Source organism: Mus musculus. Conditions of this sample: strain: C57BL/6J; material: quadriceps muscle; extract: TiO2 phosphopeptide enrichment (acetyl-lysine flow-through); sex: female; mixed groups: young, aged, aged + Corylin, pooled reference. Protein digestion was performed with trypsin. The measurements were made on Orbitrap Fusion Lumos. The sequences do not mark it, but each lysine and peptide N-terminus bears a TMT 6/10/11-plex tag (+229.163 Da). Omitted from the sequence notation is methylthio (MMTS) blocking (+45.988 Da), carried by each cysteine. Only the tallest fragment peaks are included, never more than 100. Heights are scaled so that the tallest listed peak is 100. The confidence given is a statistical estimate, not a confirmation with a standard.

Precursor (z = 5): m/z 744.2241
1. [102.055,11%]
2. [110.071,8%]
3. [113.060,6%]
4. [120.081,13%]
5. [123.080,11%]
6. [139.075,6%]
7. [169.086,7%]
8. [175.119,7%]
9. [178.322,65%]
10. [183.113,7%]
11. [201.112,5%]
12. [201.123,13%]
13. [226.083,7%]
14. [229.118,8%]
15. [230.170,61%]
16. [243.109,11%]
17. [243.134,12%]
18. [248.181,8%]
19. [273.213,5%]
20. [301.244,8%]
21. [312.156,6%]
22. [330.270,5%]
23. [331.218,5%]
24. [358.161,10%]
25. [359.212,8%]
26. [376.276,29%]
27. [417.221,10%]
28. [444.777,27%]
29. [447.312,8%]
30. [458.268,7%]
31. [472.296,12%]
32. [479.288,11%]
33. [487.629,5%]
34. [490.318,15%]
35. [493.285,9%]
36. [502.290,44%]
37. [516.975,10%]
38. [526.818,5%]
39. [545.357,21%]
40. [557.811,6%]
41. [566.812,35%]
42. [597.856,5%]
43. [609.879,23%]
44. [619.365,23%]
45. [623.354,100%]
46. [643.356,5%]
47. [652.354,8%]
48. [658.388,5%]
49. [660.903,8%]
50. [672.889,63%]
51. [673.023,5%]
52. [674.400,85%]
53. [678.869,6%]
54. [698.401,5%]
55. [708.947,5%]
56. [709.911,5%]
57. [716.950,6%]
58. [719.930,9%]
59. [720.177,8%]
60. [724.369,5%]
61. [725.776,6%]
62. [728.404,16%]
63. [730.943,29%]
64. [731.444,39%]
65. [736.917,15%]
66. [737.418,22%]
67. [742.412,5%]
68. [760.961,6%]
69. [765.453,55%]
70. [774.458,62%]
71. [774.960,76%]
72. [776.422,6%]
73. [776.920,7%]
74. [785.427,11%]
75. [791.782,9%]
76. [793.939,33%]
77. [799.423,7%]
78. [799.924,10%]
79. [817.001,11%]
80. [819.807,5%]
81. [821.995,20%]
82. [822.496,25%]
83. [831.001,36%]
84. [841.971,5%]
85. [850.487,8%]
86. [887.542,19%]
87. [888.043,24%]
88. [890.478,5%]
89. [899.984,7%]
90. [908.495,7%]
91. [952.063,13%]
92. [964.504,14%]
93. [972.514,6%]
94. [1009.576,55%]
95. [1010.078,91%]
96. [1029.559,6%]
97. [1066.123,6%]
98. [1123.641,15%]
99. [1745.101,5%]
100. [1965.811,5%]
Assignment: ELFLKEEISLLEDLNQVIEN[Deamidated]RLENK
Probability correct: 98%
Molecular formula: C158[13C]12H281N36[15N]3O52; Monoisotopic mass: 3716.0856 Da; Error: -0.4 ppm; Share of listed intensity explained: 75%; Cleavages seen: 21 of 24; Protein match: Sarcalumenin (Srl, Q7TQ48); Position in protein: 304-328; Taxon: Mus musculus; Neutral mass: 3716.084 Da; Order not fixed by the main ion series: L4-K5, R21-E23
Labelled peaks:
102.055: immonium E
120.081: immonium F
183.113: int. IS-H2O
201.123: int. IS
229.118: int. DL
230.170: tag ion
243.109: int. NQ
243.134: int. EI
331.218: a1
358.161: int. LED
359.212: b1
376.276: y1
444.777: y5++
472.296: b2
490.318: y2
493.285: y6-H2O++
502.290: y6++
545.357: b5++
557.811: y7-H2O++
566.812: y7++
609.879: b6++
619.365: b3
623.354: y8++
672.889: y9++
674.400: b7++
728.404: y10-NH3++
730.943: b8++
731.444: b8++ isotope
736.917: y10++
737.418: y10++ isotope
765.453: b9-H2O++
774.458: b9++
774.960: b9++ isotope
785.427: y11-NH3++
793.939: y11++
821.995: b10-H2O++
822.496: b10-H2O++ isotope
831.001: b10++
841.971: y12-NH3++
850.487: y12++
887.542: b11++
888.043: b11++ isotope
952.063: b12++
972.514: y14++
1009.576: b13++
1010.078: b13++ isotope
1066.123: b14++